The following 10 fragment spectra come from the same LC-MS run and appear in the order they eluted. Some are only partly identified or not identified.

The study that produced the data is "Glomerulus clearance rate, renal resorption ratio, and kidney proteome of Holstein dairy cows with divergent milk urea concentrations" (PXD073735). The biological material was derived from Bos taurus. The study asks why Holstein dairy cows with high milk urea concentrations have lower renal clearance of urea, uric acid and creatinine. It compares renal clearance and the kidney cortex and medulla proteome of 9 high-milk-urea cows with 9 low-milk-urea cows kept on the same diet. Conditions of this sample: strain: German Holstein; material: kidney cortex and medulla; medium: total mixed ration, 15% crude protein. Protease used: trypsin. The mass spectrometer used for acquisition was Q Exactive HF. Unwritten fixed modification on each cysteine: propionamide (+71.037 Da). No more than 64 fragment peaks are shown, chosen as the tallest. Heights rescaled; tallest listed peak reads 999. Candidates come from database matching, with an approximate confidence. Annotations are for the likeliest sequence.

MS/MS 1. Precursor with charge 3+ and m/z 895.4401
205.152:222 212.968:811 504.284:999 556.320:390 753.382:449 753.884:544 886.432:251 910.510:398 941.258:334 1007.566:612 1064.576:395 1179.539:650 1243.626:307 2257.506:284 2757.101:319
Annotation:
504.284	y11^2
556.320	y6
753.382	y17^2
753.884	y17^2 iso1
910.510	y10
1007.566	y11
1064.576	y12
1179.539	b13
Assignment: SPDSRPAGPDGAAPEGGTGPPVSAPAAAAR, uncertain
Neutral mass: 2683.298 Da

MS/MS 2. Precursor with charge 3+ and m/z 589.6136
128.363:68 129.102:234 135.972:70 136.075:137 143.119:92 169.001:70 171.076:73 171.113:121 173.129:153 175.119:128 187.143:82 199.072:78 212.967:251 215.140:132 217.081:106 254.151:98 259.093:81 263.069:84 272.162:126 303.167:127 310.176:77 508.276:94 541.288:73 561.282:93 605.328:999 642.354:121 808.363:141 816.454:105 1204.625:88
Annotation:
129.102	y1-H2O
136.075	imm. Y
143.119	a2
171.113	b2
187.143	internal-TL-CO
199.072	internal-SE-H2O
215.140	internal-TL
217.081	internal-SE
254.151	b3-H2O
259.093	internal-EE
272.162	b3
303.167	y5^2
310.176	y2
508.276	y4
605.328	y5
Assignment: VATLTSEEESDPPTYK, probable
Mass error: -3.9 ppm | Share of listed intensity explained: 63% | Species: Bos taurus | Neutral mass: 1765.819 Da | Order not fixed by the main ion series: V1-A2, L4-D11, P13-T14, Y15-K16

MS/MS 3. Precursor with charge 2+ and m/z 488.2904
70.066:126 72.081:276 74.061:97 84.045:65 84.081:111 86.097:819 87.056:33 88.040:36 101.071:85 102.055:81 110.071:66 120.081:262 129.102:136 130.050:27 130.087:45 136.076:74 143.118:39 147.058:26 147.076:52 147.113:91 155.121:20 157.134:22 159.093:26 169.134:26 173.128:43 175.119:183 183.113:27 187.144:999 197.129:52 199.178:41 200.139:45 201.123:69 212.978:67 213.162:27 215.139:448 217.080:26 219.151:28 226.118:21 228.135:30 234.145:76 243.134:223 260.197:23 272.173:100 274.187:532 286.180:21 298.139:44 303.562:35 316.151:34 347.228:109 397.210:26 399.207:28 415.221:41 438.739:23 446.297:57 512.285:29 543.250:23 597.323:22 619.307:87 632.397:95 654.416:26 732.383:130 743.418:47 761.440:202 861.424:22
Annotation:
72.081	imm. V
74.061	a1
84.045	imm. E-H2O
84.081	imm. K-NH3
86.097	imm. L/I
102.055	imm. E
129.102	y1-H2O
130.087	y1-NH3
147.113	y1
173.128	internal-LS-CO
183.113	internal-LS-H2O
187.144	a2
197.129	b2-H2O
201.123	internal-LS
213.162	internal-VL
215.139	b2
217.080	internal-ES
234.145	y2
243.134	internal-LE
298.139	internal-ESV-H2O
316.151	internal-ESV
347.228	y3
415.221	internal-ESVV
446.297	y4
632.397	y6
761.440	y7
Assignment: TLESVVLSK, secure
Mass error: +1.5 ppm | Share of listed intensity explained: 63% | Species: Bos taurus | Neutral mass: 974.566 Da | Order not fixed by the main ion series: T1-L2, S4-V5

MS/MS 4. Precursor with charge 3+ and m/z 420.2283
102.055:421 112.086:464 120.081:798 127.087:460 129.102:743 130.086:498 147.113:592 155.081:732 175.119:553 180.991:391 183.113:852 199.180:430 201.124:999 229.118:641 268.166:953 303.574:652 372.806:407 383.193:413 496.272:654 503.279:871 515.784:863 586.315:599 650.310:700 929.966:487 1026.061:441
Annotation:
102.055	imm. E
129.102	y1-H2O
130.086	y1-NH3
147.113	y1
201.124	a2
229.118	b2
268.166	internal-PGL
383.193	b4
496.272	b5
503.279	y4
515.784	y9^2
Assignment: LDPGLIM[+15.9949]EQVK, secure
Mass error: -0.6 ppm | Share of listed intensity explained: 49% | Species: Bos taurus | Neutral mass: 1257.663 Da | Order not fixed by the main ion series: L1-D2, P3-G4, I6-M7, E8-V10

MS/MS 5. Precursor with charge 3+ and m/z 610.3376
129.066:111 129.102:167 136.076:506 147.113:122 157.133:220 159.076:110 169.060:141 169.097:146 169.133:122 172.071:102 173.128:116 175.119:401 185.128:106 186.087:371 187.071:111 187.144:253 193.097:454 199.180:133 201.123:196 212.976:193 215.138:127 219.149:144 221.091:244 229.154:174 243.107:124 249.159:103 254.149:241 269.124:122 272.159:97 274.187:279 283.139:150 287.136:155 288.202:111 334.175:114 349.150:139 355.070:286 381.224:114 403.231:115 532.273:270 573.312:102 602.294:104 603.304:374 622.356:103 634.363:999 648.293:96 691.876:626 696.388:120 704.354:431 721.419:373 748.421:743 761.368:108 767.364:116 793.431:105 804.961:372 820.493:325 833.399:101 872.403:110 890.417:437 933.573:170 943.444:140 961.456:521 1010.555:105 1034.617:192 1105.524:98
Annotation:
136.076	imm. Y
175.119	y1
193.097	a2
221.091	b2
334.175	b3
573.312	y5
634.363	y11^2
691.876	y12^2
748.421	y13^2
804.961	y14^2
Assignment: GYIIDTRPLNIAQQAR, probable
Mass error: -2.5 ppm | Share of listed intensity explained: 32% | Species: Bos taurus | Neutral mass: 1827.991 Da | Order not fixed by the main ion series: G1-Y2, T6-I11, A12-A15
Further peaks fit a co-eluting peptide: ASIYGQFVAGETAEEVR, charge 3, m/z 609.64; its peaks: b2 159.076, b3 272.159, y2 274.187, y3 403.231, y4 532.273, y5 603.304, y6 704.354, y7 833.399, y8 890.417, y9 961.456

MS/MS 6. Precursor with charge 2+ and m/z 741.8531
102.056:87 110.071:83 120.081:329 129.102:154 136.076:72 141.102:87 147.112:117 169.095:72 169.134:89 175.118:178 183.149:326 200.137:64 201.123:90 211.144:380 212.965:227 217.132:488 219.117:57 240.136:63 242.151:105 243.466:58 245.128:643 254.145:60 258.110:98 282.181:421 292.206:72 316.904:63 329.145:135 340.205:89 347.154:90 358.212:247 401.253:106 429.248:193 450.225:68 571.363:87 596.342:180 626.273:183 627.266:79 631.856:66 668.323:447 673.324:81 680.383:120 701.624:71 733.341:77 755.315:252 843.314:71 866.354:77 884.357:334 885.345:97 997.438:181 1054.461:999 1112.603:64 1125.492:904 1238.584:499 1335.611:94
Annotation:
102.056	imm. E
120.081	imm. F
136.076	imm. Y
175.118	y1
183.149	internal-PL-CO
211.144	internal-PL
217.132	a2
242.151	internal-LAG
245.128	b2
282.181	internal-PLA
340.205	b3-H2O
358.212	b3
401.253	a4
429.248	b4
626.273	y4
668.323	y11^2
733.341	parent-NH3^2
755.315	y5
866.354	y6-H2O
884.357	y6
997.438	y7
1054.461	y8
1125.492	y9
1238.584	y10
Assignment: FPLAGLEENYCR, secure
Mass error: -3.8 ppm | Share of listed intensity explained: 73% | Species: Bos taurus | Neutral mass: 1481.692 Da | Order not fixed by the main ion series: N9-C11

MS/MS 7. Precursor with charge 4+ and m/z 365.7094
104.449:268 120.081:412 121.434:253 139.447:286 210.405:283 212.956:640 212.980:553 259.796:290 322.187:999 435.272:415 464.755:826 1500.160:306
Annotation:
120.081	imm. F
322.187	y2
435.272	y3
464.755	b9^2
Assignment: IGHALHALDPIFR, probable
Mass error: -0.7 ppm | Share of listed intensity explained: 48% | Species: Bos taurus | Neutral mass: 1458.808 Da | Order not fixed by the main ion series: I1-D9, F12-R13

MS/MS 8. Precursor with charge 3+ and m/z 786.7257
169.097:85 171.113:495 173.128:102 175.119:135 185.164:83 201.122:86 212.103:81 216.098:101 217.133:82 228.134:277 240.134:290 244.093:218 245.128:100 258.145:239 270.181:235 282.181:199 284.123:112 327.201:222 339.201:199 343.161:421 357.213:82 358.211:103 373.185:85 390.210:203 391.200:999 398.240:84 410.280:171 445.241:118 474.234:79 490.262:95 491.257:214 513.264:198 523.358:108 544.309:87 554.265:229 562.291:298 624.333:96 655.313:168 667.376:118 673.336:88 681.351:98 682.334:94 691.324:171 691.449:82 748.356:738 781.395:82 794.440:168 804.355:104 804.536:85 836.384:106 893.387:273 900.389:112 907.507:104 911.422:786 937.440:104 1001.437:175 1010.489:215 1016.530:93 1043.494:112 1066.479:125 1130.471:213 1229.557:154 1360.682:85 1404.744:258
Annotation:
240.134	b3-H2O
258.145	b3
327.201	y3-CH4SO
339.201	b4-H2O
357.213	b4
358.211	internal-PFL
391.200	y3
445.241	internal-SPFL
490.262	y4-CH4SO
554.265	y4
655.313	y5
667.376	b7-H2O
900.389	y7
937.440	y16^2
1001.437	y8
1016.530	b10
1066.479	y9-CH4SO
1130.471	y9
1229.557	y10
Assignment: GVTVQTVSPFLVETNMTYPM[+15.9949]K, secure
Mass error: -4.0 ppm | Share of listed intensity explained: 32% | Neutral mass: 2357.155 Da | Order not fixed by the main ion series: G1-T3, T6-F10, N15-M16, P19-K21

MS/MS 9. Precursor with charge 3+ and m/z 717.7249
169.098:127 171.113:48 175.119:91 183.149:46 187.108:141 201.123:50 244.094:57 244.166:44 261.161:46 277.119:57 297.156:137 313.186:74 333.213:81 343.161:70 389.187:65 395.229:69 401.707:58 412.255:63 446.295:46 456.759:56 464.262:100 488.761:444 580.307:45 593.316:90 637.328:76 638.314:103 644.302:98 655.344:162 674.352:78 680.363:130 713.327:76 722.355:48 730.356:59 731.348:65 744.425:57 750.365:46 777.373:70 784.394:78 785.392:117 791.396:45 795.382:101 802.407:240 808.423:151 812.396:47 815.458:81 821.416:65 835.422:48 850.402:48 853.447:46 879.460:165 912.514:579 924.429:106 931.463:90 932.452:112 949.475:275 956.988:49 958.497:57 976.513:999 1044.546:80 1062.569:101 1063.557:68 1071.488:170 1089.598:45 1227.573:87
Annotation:
169.098	internal-PA
187.108	internal-SV
201.123	internal-IS
244.094	internal-QD
261.161	internal-FL
297.156	internal-PAQ
313.186	b3
333.213	y3
343.161	internal-VQD
395.229	b4-NH3
412.255	b4
446.295	y4
456.759	y9-CH4SO^2
488.761	y9^2
637.328	b6-H2O
638.314	b6-NH3
644.302	internal-PAQSM[+15.9949]I
655.344	b6
680.363	y6
744.425	y7-CH4SO
784.394	b7-H2O
791.396	y7-NH3
802.407	b7
808.423	y7
815.458	y8-CH4SO
879.460	y8
912.514	y9-CH4SO
931.463	b8-H2O
932.452	b8-NH3
949.475	b8
958.497	y9-H2O
976.513	y9
1044.546	b9-H2O
1062.569	b9
1089.598	y10
Assignment: QALVQDFFLLPAQSM[+15.9949]ISVK, secure
Mass error: +3.9 ppm | Share of listed intensity explained: 72% | Species: Bos taurus | Neutral mass: 2150.153 Da | Order not fixed by the main ion series: Q1-L3, Q5-D6, S14-M15, S17-K19

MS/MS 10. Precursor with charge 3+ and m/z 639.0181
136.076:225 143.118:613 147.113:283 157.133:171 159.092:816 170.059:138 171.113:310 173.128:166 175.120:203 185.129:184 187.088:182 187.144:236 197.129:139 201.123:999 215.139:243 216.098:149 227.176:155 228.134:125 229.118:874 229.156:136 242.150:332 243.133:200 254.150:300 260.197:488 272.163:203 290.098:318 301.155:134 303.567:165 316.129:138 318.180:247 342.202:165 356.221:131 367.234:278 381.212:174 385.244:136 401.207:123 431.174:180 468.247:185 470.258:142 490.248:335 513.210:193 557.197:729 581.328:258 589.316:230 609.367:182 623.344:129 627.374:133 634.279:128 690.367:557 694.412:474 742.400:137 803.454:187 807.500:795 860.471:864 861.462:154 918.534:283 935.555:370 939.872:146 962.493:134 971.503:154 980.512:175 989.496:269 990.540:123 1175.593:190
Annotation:
143.118	a2
147.113	y1
159.092	imm. W
171.113	b2
254.150	b3-H2O
260.197	y2
272.163	b3
367.234	b4-H2O
385.244	b4
431.174	internal-TVDD
490.248	y4
589.316	y5
609.367	b6-H2O
627.374	b6
690.367	y6
803.454	y7
860.471	y8
971.503	y9-H2O
989.496	y9
1175.593	y10
Assignment: GLTLIELWEGLTVDDIK, secure
Mass error: -1.3 ppm | Share of listed intensity explained: 38% | Species: Bos taurus | Neutral mass: 1914.032 Da | Order not fixed by the main ion series: G1-L2, I5-E6